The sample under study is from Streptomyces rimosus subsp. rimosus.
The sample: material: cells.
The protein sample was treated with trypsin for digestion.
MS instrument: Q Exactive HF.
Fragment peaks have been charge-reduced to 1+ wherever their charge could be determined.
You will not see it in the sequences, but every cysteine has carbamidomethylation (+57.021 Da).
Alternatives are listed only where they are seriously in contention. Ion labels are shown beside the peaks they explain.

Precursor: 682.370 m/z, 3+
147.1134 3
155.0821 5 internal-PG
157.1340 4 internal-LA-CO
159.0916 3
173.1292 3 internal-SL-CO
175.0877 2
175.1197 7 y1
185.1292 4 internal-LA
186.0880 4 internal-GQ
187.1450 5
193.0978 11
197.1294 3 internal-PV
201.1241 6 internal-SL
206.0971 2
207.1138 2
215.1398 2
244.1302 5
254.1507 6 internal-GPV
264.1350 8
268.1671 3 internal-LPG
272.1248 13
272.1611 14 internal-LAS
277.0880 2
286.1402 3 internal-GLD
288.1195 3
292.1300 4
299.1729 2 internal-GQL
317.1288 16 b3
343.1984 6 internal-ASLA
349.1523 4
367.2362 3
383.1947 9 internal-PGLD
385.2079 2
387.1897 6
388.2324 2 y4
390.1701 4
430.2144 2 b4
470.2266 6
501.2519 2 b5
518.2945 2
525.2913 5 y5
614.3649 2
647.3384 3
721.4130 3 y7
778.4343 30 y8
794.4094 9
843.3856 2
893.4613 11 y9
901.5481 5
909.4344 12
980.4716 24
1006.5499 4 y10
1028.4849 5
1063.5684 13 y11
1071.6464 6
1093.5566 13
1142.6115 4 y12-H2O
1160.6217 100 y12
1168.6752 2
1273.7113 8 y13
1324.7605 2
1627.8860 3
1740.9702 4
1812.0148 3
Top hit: MGQLASLALPGLDGPVHAAAR
Probability correct: 99%
PTMs: none; Monoisotopic mass: 2044.0888 Da; Intensity explained: 60%; Bond coverage: 13 of 20; Protein's organism: Streptomyces rimosus; Order taken from the database: M1-Q3, S6-A8, P15-V16